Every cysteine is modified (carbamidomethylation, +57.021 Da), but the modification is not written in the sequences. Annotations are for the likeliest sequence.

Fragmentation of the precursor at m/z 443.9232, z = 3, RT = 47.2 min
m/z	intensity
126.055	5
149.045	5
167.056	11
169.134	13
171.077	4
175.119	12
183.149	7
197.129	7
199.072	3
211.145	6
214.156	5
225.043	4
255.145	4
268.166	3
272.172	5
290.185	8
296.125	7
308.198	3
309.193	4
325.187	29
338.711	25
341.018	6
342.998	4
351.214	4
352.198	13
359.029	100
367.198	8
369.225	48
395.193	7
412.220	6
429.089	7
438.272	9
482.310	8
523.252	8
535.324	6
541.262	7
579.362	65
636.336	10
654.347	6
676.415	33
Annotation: y1 +R = 175.119, y2 +P = 272.172, y3 +P = 369.225, y4 +L = 482.310, y5 +P = 579.362, y5^2 = 290.185, y6 +P = 676.415, y6^2 = 338.711, b5 = 541.262, b6 +L = 654.347, y2-17 = 255.145, y3-18 = 351.214, y3-17 = 352.198, b2-18 = 199.072, b3-18 = 296.125, b4-18 = 395.193, b5-18 = 523.252, b6-18 = 636.336, int PV-28 = 169.134, int LP-28 = 183.149, int PV = 197.129, int LP = 211.145, int LPP = 308.198, int PVQ = 325.187, int SPVQ = 412.220, int PVQL = 438.272, int PVQLP = 535.324
ID: ESPVQLPPLPPR
Certainty: almost certain
Molecular formula: C61H100N16O17 | Calculated monoisotopic mass: 1328.7452 Da | Error: +1.9 ppm | Share of listed intensity explained: 68% | Source protein: SLP adapter and CSK-interacting membrane protein (SCIMP, Q6UWF3) | Organism: Homo sapiens | Neutral mass: 1328.748 Da

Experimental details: The sample was obtained from Homo sapiens. The spectra were recorded with HCD fragmentation.